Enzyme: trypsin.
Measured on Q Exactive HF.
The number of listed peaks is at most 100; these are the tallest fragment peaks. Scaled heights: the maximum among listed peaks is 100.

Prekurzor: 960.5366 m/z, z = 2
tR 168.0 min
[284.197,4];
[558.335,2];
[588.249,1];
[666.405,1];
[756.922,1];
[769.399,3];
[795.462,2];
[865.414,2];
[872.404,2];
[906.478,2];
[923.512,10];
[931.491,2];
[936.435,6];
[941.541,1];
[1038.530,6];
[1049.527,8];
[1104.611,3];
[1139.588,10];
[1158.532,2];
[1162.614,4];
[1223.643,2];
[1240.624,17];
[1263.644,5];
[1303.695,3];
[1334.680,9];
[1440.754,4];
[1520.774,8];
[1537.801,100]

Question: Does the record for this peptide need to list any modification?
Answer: The answer is no.

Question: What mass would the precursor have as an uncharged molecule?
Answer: 1919.059 Da [(m/z − 1.00728) × 2].

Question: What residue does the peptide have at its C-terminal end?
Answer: R = arginine.

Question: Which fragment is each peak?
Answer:
* 284.197 = b(3)
* 666.405 = y(5)
* 769.399 = y(13)++
* 795.462 = y(6)
* 906.478 = y(7)-NH3
* 923.512 = y(7)
* 1038.530 = y(8)
* 1139.588 = y(9)
* 1240.624 = y(10)
* 1440.754 = y(12)
* 1520.774 = y(13)-NH3
* 1537.801 = y(13)

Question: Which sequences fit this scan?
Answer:
  GLIVPSITTDQELQHLR | 99%

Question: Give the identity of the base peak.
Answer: The signal at m/z 1537.801 corresponds to y(13), namely the last 13 residues (PSITTDQELQHLR), charge 1+.

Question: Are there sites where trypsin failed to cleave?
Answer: No missed sites.

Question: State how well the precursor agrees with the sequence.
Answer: theoretical_mz=960.5311; error=+5.7 ppm.

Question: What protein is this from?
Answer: Eukaryotic translation initiation factor 6 (EIF6, B9PVB9, Toxoplasma gondii), residues 84 to 100.